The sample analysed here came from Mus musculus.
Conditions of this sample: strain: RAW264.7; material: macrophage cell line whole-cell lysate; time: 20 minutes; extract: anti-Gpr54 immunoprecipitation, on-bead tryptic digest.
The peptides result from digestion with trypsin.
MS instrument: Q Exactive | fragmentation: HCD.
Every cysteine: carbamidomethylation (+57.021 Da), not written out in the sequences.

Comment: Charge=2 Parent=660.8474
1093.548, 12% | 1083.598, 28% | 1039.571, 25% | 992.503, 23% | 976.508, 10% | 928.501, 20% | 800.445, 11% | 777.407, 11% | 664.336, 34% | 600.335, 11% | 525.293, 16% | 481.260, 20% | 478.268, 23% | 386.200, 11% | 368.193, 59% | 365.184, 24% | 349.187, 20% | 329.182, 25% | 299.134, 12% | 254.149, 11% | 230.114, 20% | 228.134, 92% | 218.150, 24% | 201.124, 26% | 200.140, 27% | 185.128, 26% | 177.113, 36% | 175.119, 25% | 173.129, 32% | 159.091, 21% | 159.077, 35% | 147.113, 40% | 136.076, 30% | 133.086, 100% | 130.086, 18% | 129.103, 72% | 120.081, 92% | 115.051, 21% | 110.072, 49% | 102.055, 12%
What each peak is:
- 147.113: y1
- 218.150: y2
- 365.184: y3
- 478.268: y4
- 664.336: y6
- 777.407: y7
- 992.503: y10
- 1093.548: y11
- 115.051: b1
- 228.134: b2
- 329.182: b3
- 386.200: b4
- 129.103: y1-H2O
- 130.086: y1-NH3
- 201.124: y2-NH3
- 600.335: y6-CH4SO
- 800.445: y8-CH4SO
- 368.193: b4-H2O
- 200.140: a2
- 230.114: int TGA
Ranking:
- [+43.0058]-AITGASLADIM[+15.9949]AK | 90%
Mods: carbamylation on the N-terminus and oxidation on M11; Precursor error: +3.6 ppm; Explained intensity: 48%; Backbone bonds with an ion: 10 of 12; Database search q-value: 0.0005; Protein: Large ribosomal subunit protein eL24 (Rpl24, Q8BP67); Residues: 81-93; Precursor neutral mass: 1319.680 Da; Residues whose order the peaks leave open: A5-S6, A8-D9